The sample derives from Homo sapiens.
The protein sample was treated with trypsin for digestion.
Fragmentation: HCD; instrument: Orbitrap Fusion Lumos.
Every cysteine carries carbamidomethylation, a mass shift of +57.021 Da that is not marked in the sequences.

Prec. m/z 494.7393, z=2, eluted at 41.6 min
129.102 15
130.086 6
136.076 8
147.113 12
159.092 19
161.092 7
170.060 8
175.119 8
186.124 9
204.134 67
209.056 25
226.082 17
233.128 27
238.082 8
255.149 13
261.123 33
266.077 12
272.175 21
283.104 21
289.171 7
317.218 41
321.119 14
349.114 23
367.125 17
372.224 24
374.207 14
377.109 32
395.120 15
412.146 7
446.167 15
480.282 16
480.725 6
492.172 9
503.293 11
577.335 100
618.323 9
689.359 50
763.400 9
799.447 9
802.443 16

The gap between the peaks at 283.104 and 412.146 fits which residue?
The step is 129.042; glutamate (E) has residue mass 129.043 and matches it.

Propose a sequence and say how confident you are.
[Gln->pyro-Glu]-QNGEPYIGK
Confidence: 99%

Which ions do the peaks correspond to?
129.102 is y1-H2O | 130.086 is y1-NH3 | 136.076 is imm Y | 147.113 is y1 | 186.124 is y2-H2O | 204.134 is y2 | 209.056 is b2-NH3 | 226.082 is b2 | 233.128 is PY-CO internal | 261.123 is PY internal | 266.077 is b3-NH3 | 283.104 is b3 | 289.171 is y5 2+ | 317.218 is y3 | 374.207 is PYI internal | 395.120 is b4-NH3 | 412.146 is b4 | 480.282 is y4 | 492.172 is b5-NH3 | 577.335 is y5 | 763.400 is y7

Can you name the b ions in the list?
b2, b3 and b4.

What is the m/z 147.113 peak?
m/z 147.113 = y1; the last residue (K), charge 1+.

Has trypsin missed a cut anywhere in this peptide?
There are none.